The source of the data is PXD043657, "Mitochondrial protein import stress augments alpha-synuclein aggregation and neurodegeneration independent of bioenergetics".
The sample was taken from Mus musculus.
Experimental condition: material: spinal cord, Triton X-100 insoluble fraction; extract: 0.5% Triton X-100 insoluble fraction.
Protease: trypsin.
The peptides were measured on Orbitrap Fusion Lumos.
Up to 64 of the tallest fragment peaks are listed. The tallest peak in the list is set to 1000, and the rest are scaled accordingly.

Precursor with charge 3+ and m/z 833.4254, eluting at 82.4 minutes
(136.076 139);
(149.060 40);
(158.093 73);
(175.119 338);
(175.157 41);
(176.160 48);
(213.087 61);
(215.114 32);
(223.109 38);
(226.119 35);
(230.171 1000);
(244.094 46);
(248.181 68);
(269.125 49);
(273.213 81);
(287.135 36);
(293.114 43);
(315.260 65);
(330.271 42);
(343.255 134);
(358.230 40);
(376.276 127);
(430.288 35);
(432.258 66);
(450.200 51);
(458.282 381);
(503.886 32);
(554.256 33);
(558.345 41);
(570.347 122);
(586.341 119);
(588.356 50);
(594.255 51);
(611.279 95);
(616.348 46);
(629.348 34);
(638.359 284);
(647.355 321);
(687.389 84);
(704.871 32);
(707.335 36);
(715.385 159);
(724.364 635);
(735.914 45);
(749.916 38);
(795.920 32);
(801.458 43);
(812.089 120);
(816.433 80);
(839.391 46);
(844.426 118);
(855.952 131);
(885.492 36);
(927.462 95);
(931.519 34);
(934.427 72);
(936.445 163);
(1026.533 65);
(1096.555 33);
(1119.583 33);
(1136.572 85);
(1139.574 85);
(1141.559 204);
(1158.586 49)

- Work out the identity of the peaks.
  175.119 [y1], 554.256 [y4], 611.279 [y5], 724.364 [y6], 839.391 [y7], 936.445 [y8], 647.355 [y9++], 704.871 [y10++], 343.255 [b1], 458.282 [b2], 586.341 [b3], 715.385 [b4], 844.426 [b5], 158.093 [y1-NH3], 287.135 [y2-NH3], 450.200 [y3-NH3], 594.255 [y5-NH3], 707.335 [y6-NH3], 927.462 [b6-CH4SO], 1026.533 [b7-CH4SO], 1141.559 [b8-CH4SO], 315.260 [a1], 430.288 [a2], 558.345 [a3], 687.389 [a4], 816.433 [a5], 812.089 [precursor-CH4SO+++], 213.087 [int PD], 244.094 [int DQ], 293.114 [int YE], 570.347 [int DK[+229.1629]P], 136.076 [immonium Y], 230.171 [tag ion]

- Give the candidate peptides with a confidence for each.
  [+229.1629]-LDQEEM[+15.9949]VDK[+229.1629]PDIGSYER
How sure: 0.99

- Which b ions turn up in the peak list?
  b1, b2, b3, b4 and b5.